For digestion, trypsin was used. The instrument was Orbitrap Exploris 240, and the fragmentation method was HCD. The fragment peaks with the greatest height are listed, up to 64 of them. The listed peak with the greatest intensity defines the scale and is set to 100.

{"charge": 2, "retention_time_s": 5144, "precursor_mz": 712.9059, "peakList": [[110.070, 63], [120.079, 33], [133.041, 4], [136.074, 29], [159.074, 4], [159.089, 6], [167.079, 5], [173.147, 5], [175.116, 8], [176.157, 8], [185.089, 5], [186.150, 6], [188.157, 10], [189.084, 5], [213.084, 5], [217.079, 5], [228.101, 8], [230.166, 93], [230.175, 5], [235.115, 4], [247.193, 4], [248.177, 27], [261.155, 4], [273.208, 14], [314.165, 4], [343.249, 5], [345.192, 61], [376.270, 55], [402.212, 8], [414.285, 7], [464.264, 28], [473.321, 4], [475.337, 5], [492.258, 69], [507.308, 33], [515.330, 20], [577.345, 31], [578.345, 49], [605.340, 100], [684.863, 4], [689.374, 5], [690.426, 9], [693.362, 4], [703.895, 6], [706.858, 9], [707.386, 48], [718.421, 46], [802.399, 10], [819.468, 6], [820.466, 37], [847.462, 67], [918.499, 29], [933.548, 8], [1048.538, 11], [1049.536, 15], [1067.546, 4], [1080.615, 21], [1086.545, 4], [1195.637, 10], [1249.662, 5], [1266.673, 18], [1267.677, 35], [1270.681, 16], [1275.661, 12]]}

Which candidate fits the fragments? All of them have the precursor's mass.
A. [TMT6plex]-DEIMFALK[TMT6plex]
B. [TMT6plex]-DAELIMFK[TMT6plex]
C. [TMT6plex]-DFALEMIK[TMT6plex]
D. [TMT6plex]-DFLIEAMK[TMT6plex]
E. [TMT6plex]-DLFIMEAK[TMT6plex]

Choose D, [TMT6plex]-DFLIEAMK[TMT6plex].

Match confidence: 99%
Matched peaks:
120.079	Imm-F
230.166	cleaved tag
261.155	FL internal
314.165	IEA internal
345.192	b1
376.270	y1
464.264	a2
492.258	b2
507.308	y2
577.345	a3
578.345	y3
605.340	b3
689.374	y4-H2O
690.426	a4
703.895	parent-H2O++
707.386	y4
718.421	b4
819.468	a5
820.466	y5
847.462	b5
918.499	b6
933.548	y6
1049.536	b7
1080.615	y7